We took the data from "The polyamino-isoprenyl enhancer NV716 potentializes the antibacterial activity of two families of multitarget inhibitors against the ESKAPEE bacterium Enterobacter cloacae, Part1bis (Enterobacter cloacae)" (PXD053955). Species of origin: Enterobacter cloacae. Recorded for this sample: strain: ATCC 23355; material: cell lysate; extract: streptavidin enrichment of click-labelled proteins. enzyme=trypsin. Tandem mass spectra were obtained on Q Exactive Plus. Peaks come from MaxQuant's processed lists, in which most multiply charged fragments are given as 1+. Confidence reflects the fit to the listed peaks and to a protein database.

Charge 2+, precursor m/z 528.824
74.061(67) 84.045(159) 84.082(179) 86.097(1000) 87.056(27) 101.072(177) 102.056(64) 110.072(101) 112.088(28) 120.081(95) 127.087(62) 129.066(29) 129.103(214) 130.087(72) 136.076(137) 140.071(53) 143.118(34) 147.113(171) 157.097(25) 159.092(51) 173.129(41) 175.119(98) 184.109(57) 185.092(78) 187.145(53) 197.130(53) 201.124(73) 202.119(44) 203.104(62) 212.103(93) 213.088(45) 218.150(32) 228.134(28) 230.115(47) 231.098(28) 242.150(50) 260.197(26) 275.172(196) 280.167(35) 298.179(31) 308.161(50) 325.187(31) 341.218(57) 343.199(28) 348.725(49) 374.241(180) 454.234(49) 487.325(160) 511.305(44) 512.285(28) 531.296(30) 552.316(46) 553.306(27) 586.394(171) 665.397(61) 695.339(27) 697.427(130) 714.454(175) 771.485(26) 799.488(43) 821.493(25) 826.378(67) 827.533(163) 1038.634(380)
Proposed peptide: QTIQVIVGAK [0.99]
Modifications: none; Formula: C47H85N13O14; Calculated monoisotopic mass: 1055.6339 Da; Matched intensity: 67%; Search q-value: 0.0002; Precursor neutral mass: 1055.633 Da; Order not fixed by the main ion series: Q1-T2
Peak labels:
74.061  imm T
84.045  imm Q-NH3
84.082  imm K-NH3
86.097  imm L/I
101.072  a1
129.066  int GA
129.103  y1-H2O
130.087  y1-NH3
147.113  y1
157.097  int VG
201.124  y2-NH3
202.119  a2
212.103  b2-H2O
213.088  b2-NH3
218.150  y2
228.134  int QV
230.115  b2
242.150  int IQ
275.172  y3
325.187  b3-H2O
341.218  int IQV
343.199  b3
374.241  y4
454.234  b4-NH3
487.325  y5
552.316  b5-H2O
586.394  y6
665.397  b6-H2O
697.427  y7-NH3
714.454  y7
821.493  b8-H2O
827.533  y8